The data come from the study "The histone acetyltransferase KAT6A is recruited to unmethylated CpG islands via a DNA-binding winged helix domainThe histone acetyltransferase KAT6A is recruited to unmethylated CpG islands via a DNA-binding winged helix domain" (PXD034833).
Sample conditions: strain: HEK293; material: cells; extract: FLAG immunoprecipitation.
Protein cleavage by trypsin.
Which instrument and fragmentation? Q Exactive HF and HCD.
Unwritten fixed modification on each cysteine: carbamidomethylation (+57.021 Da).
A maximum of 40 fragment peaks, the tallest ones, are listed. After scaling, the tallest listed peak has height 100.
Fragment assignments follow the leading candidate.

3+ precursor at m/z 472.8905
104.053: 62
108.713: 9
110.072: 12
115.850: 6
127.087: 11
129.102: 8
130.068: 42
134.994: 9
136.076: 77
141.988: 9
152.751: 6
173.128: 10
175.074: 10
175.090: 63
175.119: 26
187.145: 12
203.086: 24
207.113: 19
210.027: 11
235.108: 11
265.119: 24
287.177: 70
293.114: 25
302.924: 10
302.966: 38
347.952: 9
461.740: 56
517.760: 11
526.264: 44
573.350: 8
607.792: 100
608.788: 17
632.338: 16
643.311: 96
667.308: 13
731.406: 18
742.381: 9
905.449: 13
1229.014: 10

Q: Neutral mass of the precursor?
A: It is 1415.650 Da, since (m/z − 1.00728) × 3 gives that value.

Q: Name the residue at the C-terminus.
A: Arginine (R).

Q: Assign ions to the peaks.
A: 175.12 y1, 573.35 y4, 287.18 y4++, 461.74 y7++, 526.26 y8++, 607.79 y9++, 643.31 y10++, 203.09 b2, 742.38 y6-NH3, 905.45 y7-NH3, 175.09 a2, 207.11 AY-CO internal, 235.11 AY internal, 265.12 YE-CO internal, 293.11 YE internal, 104.05 M immonium, 136.08 Y immonium

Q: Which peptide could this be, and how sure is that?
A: MAYEYADERLR (99%)

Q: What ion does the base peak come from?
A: m/z 607.792 is due to y9++, that is, the last 9 residues (YEYADERLR), charge 2+.

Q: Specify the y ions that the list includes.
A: y1, y4, y7, y8, y9 and y10.

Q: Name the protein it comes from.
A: Small ribosomal subunit protein uS14m (MRPS14, O60783), residues 43 to 53.

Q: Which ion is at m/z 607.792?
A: Assignment for m/z 607.792: y9++, i.e. the last 9 residues (YEYADERLR), charge 2+.